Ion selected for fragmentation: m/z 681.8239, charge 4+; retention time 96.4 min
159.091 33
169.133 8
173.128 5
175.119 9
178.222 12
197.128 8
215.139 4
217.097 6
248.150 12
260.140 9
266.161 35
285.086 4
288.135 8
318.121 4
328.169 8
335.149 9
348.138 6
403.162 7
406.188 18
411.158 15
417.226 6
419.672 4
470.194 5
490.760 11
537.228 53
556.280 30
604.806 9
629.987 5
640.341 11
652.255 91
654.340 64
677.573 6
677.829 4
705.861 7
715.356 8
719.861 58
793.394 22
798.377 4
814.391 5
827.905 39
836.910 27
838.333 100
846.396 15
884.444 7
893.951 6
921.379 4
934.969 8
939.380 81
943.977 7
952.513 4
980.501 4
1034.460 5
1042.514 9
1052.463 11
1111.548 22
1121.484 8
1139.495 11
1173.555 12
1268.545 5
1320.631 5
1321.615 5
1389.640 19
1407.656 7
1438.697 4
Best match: HKPFVSHFMPVMFSLTWDMAC(cam)R
Match probability: 99%
Modified residues: carbamidomethylation on C21; Calculated monoisotopic mass: 2723.2633 Da; Precursor error: +1.2 ppm; Matched intensity: 86%; Protein's organism: Homo sapiens; Precursor neutral mass: 2723.266 Da
Fragment annotation: 175.119 -> y1, 335.149 -> y2, 406.188 -> y3, 537.228 -> y4, 652.255 -> y5, 838.333 -> y6, 419.672 -> y6++, 939.380 -> y7, 470.194 -> y7++, 1052.463 -> y8, 1139.495 -> y9, 266.161 -> b2, 417.226 -> b7++, 980.501 -> b8, 490.760 -> b8++, 1111.548 -> b9, 556.280 -> b9++, 604.806 -> b10++, 654.340 -> b11++, 719.861 -> b12++, 793.394 -> b13++, 836.910 -> b14++, 943.977 -> b16++, 318.121 -> y2-NH3, 411.158 -> y6-NH3++, 921.379 -> y7-H2O, 1034.460 -> y8-H2O, 1121.484 -> y9-H2O, 1268.545 -> y10-H2O, 248.150 -> b2-H2O, 827.905 -> b14-H2O++, 884.444 -> b15-H2O++, 934.969 -> b16-H2O++, 952.513 -> a8, 677.573 -> precursor-NH3++++, 169.133 -> int(PV-CO), 197.128 -> int(PV), 215.139 -> int(LT), 260.140 -> int(TW-CO), 288.135 -> int(TW), 328.169 -> int(MPV), 403.162 -> int(TWD), 715.356 -> int(PFVSHF), 159.091 -> Imm-W, 677.829 -> precursor-NH3++++ iso1

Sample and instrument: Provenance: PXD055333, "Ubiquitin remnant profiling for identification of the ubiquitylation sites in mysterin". Biological source: Homo sapiens. The sample: strain: HEK293T; material: cells; genotype: mysterin RING finger and RZ finger mutant (H4014N/H4509A) overexpression; extract: K-ε-GG ubiquitin remnant peptide enrichment. For digestion, trypsin was used. How were the spectra acquired? On Orbitrap Fusion Lumos, using HCD.